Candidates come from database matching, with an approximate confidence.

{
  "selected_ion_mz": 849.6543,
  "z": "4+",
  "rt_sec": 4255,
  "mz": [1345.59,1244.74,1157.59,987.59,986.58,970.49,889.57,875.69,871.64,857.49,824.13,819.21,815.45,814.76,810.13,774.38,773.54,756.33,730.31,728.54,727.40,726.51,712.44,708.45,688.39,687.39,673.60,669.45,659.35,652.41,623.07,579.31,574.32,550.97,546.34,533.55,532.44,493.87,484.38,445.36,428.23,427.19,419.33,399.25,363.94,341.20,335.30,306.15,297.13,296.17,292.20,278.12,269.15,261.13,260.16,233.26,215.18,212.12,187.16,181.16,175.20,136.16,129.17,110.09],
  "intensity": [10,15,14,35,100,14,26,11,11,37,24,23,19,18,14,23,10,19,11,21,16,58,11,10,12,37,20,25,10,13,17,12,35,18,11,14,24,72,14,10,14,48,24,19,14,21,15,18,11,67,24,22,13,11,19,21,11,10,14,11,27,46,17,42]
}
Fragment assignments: y1 at 175.20; y2 at 306.15; y3 at 419.33; y4 at 532.44; y5 at 669.45; y6 at 726.51; y6++ at 363.94; y7 at 889.57; y7++ at 445.36; y8 at 986.58; y9++ at 550.97; y10 at 1157.59; y11 at 1244.74; y11++ at 623.07; y12 at 1345.59; y12++ at 673.60; y14++ at 819.21; y15++ at 875.69; b3 at 296.17; b4 at 427.19; b5 at 574.32; b6 at 687.39; b7 at 774.38; b14++ at 773.54; b15++ at 824.13; y5-NH3 at 652.41; b3-H2O at 278.12; b7-H2O at 756.33; a4 at 399.25; a5 at 546.34; a6 at 659.35; y5++ or b6-H2O++ at 335.30; b9++ or y8++ at 493.87; Imm-H at 110.09; Imm-Y at 136.16; b4 isotope at 428.23; b6 isotope at 688.39; y6 isotope at 727.40; y8 isotope at 987.59
First choice: ASHMFLSPDKDGQMTIYQTSGNPYGHIIMR
Posterior probability: 0.99
Theoretical neutral mass: 3394.5897 Da; Share of listed intensity explained: 73%; Bonds covered: 20 of 29; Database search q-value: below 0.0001; Measured neutral mass: 3394.588 Da; Order not fixed by the main ion series: A1-H3, P8-M14, Y17-Q18

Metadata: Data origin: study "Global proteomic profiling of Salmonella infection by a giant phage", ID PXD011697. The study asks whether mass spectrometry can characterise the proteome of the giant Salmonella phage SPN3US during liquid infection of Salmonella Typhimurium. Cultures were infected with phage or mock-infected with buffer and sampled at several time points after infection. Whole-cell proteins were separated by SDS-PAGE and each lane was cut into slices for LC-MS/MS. Experimental condition: organism: Salmonella enterica serovar Typhimurium; material: cells; medium: M9CA medium with glucose. The peptides come from proteins digested with trypsin. What were the spectra measured on? Orbitrap Fusion Lumos. Fragment tolerance: 0.5 m/z.